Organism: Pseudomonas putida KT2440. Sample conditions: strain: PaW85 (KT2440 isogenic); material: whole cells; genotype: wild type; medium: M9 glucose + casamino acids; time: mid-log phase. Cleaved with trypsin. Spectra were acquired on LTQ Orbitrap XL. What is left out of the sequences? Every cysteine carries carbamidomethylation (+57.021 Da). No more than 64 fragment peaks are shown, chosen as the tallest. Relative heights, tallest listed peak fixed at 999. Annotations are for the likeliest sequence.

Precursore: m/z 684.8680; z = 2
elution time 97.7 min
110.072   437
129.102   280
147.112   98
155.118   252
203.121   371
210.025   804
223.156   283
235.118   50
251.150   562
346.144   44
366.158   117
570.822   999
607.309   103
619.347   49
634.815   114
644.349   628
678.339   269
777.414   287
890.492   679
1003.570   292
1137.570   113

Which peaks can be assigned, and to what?
imm(H) at 110.072, y1-18 at 129.102, y1 at 147.112, internal HL-28 at 223.156, internal PH at 235.118, internal HL at 251.150, b3 at 366.158, y12^2 at 570.822, y7 at 607.309, y13^2 at 619.347, y8 at 678.339, y9 at 777.414, y10 at 890.492, y11 at 1003.570

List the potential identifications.
MPHLLVAGTTGSGK, high, 99%